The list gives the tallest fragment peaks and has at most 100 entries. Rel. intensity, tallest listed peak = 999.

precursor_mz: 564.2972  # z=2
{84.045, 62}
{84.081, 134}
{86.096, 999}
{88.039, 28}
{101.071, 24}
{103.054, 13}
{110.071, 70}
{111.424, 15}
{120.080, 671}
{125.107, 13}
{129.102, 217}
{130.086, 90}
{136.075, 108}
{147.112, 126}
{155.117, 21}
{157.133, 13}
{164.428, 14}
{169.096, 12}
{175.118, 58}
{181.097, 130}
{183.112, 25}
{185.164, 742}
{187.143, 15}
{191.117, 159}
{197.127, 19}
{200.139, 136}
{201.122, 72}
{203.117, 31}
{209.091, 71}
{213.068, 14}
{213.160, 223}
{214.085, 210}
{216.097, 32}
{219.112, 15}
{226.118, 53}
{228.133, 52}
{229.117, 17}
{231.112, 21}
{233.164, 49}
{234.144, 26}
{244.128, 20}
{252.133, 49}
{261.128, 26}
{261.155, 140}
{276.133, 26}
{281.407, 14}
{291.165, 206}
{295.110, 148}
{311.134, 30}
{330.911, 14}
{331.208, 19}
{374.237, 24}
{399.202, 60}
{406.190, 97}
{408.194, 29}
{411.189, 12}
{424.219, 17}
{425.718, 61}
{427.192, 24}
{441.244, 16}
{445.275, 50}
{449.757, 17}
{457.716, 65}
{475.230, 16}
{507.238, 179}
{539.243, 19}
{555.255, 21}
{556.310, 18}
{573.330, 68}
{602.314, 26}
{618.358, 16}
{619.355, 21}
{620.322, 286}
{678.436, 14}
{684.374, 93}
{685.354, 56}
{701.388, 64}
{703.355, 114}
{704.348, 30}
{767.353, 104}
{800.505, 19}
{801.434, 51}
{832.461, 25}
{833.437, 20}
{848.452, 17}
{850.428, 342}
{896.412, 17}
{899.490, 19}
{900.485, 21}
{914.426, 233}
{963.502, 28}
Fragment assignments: 84.05: a_1 | 84.08: imm(K-NH3) | 86.10: imm(L/I) | 101.07: imm(Q) | 120.08: imm(F) | 129.10: y_1-H2O | 130.09: y_1-NH3 | 147.11: y_1 | 181.10: a_2 | 209.09: b_2 | 244.13: y_2-NH3 | 252.13: a_3 | 261.16: y_2 | 374.24: y_3 | 399.20: a_4 | 427.19: b_4 | 441.24: int(QQAL) | 445.28: y_4 | 475.23: int(AFQQ) | 555.26: b_5 | 556.31: y_5-NH3 | 573.33: y_5 | 684.37: y_6-NH3 | 701.39: y_6 | 848.45: y_7
Interpretation: [-17.0265]-QPAFQQALNK
Conf.: confident
Other possibilities: n/a
Formula: C51H78N14O15
Mass error: +2.4 ppm
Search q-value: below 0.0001
Neutral mass: 1126.580 Da
Stretches of unproven order: Q1-P2
Further peaks fit a co-eluting peptide: VIFM[+15.9949]LTDGSK, charge 2, m/z 563.80; its peaks: 213.16: b_2 | 234.14: y_2 | 291.17: y_3 | 406.19: y_4 | 507.24: y_5 | 620.32: y_6 | 767.35: y_7 | 914.43: y_8

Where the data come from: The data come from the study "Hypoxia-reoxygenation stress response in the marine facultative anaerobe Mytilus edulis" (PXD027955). The sample material stems from Mytilus edulis. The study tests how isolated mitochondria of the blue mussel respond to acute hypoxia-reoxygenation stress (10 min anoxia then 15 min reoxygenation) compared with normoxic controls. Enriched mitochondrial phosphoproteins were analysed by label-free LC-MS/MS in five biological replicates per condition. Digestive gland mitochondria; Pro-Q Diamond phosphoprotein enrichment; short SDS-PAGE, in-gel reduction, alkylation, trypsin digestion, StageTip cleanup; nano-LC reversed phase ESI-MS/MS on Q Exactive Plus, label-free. Recorded for this sample: material: digestive gland mitochondria; extract: phosphoprotein enrichment; treatment: normoxic control. The protease used was trypsin.